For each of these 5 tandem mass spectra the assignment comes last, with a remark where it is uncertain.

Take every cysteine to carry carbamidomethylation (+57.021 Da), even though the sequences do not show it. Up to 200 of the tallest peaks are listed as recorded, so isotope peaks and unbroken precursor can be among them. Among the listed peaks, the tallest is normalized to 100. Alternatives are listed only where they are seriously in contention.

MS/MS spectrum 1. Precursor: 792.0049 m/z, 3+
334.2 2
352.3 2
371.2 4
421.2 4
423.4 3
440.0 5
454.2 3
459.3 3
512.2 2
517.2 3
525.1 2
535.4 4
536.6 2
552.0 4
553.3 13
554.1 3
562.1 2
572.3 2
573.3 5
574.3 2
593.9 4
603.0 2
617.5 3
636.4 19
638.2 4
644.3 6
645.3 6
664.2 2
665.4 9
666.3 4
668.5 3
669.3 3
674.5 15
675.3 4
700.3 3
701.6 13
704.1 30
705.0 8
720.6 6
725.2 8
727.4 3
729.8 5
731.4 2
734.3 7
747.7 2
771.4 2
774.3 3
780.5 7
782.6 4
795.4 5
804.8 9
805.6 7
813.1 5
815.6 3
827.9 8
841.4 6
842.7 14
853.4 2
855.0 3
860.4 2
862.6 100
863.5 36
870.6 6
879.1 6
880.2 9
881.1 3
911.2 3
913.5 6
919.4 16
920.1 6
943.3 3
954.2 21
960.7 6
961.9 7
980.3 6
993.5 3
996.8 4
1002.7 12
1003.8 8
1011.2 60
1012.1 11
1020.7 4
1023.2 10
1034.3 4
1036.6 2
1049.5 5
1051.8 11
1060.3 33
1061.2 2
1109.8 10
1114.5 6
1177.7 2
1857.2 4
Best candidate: no confident match
Measured neutral mass: 2372.993 Da

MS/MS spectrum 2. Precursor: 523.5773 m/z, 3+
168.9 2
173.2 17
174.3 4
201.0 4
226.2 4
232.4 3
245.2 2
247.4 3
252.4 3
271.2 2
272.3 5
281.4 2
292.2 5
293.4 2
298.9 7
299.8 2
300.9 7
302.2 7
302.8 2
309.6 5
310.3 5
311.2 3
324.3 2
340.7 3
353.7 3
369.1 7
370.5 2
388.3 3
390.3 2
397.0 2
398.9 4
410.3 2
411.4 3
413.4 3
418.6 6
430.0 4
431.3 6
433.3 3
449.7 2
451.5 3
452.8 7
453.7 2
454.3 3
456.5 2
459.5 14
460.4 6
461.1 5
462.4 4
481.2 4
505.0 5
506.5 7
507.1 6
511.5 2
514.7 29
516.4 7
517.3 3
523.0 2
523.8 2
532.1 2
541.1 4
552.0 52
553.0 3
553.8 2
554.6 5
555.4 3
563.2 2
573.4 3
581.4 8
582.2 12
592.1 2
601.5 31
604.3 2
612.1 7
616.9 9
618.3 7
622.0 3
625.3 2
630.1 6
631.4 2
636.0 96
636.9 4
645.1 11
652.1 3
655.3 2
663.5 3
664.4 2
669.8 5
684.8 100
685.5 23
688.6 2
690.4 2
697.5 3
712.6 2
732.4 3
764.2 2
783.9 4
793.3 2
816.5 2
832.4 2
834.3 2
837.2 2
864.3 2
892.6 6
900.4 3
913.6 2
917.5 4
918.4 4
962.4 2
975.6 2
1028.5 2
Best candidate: (ac)-MPPVAAS(ph)KGFGEQK (very low)
Measured neutral mass: 1567.710 Da
Ion assignments:
y10^2+ 552.0
y11^2+ 601.5
b2 271.2
a6 581.4

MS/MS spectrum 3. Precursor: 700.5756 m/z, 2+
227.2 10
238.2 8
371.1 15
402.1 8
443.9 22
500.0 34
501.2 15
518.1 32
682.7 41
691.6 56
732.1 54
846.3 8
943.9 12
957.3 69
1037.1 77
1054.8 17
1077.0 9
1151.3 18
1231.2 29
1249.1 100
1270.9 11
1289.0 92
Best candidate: no reliable match
Measured neutral mass: 1399.137 Da

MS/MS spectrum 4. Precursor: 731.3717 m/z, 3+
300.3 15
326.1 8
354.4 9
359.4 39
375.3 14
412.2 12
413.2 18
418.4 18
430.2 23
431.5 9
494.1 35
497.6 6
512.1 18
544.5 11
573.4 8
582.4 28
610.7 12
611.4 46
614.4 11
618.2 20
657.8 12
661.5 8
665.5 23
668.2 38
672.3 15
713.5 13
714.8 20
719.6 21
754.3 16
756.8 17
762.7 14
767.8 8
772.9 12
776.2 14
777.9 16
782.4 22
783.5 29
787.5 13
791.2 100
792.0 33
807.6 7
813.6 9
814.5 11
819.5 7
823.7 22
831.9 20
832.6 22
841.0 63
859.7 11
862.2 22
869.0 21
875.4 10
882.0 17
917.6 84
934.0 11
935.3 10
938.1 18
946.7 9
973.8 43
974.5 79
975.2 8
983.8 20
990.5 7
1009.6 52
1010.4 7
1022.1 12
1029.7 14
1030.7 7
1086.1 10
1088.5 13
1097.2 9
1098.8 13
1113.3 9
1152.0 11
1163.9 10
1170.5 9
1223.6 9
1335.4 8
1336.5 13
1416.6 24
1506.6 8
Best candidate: no peptide assigned
Measured neutral mass: 2191.093 Da

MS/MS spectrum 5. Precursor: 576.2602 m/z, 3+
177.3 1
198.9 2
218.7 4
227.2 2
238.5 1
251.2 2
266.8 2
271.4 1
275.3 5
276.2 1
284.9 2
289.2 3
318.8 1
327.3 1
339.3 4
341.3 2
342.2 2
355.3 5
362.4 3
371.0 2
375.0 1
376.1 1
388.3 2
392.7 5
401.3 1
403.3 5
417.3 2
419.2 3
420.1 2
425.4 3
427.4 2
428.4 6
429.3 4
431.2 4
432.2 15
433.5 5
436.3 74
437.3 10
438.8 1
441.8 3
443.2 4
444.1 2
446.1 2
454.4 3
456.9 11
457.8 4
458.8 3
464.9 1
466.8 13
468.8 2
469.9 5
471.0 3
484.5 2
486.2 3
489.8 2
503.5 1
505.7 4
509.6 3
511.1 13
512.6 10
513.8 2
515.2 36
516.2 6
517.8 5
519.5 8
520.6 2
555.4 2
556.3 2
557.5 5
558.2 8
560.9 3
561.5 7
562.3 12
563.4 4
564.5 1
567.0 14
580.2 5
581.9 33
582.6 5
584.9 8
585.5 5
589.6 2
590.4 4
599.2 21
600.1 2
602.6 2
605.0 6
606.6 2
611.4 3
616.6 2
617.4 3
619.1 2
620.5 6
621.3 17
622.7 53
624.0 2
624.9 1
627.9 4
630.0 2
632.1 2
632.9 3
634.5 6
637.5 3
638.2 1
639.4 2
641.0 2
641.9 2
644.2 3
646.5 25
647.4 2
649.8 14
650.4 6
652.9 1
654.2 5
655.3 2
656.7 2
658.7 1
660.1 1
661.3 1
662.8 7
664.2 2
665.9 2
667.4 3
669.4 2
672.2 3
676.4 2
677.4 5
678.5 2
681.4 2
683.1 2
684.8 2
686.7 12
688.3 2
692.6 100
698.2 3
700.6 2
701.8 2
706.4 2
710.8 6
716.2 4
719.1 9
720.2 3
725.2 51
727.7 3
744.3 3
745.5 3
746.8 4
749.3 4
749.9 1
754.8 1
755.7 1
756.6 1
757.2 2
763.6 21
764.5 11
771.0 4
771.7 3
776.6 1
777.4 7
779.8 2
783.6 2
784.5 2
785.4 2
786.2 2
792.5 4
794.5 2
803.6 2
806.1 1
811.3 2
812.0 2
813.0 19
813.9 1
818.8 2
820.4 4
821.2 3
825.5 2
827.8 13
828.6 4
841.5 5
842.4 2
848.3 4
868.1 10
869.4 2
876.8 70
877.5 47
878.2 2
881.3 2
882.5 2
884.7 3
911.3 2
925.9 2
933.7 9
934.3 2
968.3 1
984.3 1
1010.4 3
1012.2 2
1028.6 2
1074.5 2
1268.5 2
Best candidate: unknown
Measured neutral mass: 1725.759 Da

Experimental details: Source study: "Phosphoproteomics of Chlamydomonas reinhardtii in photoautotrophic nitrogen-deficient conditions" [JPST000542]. The study asks which phosphorylation events depend on the kinase TAR1 in Chlamydomonas reinhardtii under photoautotrophic nitrogen-deficient conditions with air containing 5% CO2. Wild type, the tar1-1 mutant and a third line (C1, probably a complemented line) were sampled at 0, 0.5 and 6 h, with four replicates each, for phosphoproteomics. The protease used was trypsin. These spectra were measured on LTQ Orbitrap. Expect fragment mass errors of up to 0.5 m/z.